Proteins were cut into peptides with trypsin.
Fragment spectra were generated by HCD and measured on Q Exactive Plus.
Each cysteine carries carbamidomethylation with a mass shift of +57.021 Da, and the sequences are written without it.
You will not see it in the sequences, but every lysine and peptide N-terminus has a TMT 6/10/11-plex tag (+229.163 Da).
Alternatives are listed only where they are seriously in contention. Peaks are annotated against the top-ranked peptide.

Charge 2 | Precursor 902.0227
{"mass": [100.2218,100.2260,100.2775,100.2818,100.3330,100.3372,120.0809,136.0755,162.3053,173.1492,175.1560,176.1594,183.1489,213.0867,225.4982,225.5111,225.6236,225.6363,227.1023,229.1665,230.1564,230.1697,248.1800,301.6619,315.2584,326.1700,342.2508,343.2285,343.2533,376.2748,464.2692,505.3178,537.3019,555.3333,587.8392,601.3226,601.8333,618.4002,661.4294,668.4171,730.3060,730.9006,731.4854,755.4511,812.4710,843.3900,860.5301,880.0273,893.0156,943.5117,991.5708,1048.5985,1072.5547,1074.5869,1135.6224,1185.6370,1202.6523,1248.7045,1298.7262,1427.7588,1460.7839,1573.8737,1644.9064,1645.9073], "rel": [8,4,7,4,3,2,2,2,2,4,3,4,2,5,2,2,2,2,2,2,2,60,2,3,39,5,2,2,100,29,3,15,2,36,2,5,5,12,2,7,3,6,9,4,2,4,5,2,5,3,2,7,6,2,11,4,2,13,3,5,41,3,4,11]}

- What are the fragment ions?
  376.2748 [y1], 505.3178 [y2], 618.4002 [y3], 731.4854 [y4], 860.5301 [y5], 991.5708 [y6], 1048.5985 [y7], 1135.6224 [y8], 1248.7045 [y9], 1460.7839 [y11], 730.9006 [y11^2], 343.2533 [b1], 555.3333 [b3], 668.4171 [b4], 755.4511 [b5], 812.4710 [b6], 943.5117 [b7], 1072.5547 [b8], 1185.6370 [b9], 1298.7262 [b10], 1427.7588 [b11], 315.2584 [a1], 893.0156 [parent-18^2], 213.0867 [int. PD], 326.1700 [int. PDI], 230.1697 [tag ion]

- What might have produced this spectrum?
  LPDISGMEILEK
Confidence: 99%

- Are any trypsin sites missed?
  No, none.